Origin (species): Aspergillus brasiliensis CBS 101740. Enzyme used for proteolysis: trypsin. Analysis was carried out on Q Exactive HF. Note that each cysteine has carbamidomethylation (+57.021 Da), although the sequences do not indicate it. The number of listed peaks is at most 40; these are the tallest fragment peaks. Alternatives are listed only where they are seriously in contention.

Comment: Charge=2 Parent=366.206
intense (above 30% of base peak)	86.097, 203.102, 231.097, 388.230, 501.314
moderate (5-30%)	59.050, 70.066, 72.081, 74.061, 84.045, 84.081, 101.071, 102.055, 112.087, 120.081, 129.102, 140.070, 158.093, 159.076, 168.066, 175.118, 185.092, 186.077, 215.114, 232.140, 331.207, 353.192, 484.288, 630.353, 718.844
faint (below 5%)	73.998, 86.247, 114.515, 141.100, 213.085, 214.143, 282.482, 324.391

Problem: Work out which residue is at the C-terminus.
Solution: Arginine (R)

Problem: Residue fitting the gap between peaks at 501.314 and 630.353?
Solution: Peak-to-peak difference 129.039; matches glutamate (E), residue mass 129.043.

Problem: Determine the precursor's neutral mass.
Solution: 730.397 Da [(m/z − 1.00728) × 2].

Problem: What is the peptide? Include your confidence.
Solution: TEIGVGR
Match confidence: 99%

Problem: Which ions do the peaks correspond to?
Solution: {"immonium V": 72.081, "a1": 74.061, "immonium E-H2O": 84.045, "immonium L/I": 86.097, "immonium E": 102.055, "immonium R-NH3": 112.087, "y1-NH3": 158.093, "y1": 175.118, "a2": 203.102, "b2-H2O": 213.085, "y2-NH3": 215.114, "b2": 231.097, "y2": 232.140, "y3": 331.207, "y4": 388.230, "y5-NH3": 484.288, "y5": 501.314, "y6": 630.353}